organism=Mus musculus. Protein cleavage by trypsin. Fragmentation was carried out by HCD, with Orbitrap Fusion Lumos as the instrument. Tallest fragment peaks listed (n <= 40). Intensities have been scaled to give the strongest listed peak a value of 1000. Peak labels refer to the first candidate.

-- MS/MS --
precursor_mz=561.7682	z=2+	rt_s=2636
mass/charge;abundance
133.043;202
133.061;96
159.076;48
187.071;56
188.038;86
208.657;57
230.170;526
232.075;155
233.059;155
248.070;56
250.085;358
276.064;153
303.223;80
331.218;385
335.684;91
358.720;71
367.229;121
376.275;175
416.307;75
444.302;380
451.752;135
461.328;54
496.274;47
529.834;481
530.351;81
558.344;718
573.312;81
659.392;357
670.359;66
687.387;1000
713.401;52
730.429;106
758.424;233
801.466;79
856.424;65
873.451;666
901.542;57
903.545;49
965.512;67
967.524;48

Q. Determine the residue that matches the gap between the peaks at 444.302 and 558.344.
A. The step is 114.042; asparagine (N) has residue mass 114.043 and matches it.

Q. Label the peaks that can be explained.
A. 133.043 (immonium C(cam)), 159.076 (internal-AD-28), 187.071 (internal-AD), 230.170 (intact tag), 232.075 (y2-18), 248.070 (internal-DC[+57.0215]-28), 250.085 (y2), 276.064 (internal-DC[+57.0215]), 303.223 (a1), 331.218 (b1), 416.307 (a2), 444.302 (b2), 530.351 (a3), 558.344 (b3), 659.392 (a4), 670.359 (b4-17), 687.387 (b4), 730.429 (a5), 758.424 (b5), 856.424 (b6-17), 873.451 (b6)

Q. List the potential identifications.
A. [+229.1629]-TLNEADC[+57.0215]A
Conf.: confident
Other possibilities: none found

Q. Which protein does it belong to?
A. Succinate dehydrogenase [ubiquinone] flavoprotein subunit, mitochondrial (Sdha, Q8K2B3), residues 648 to 655.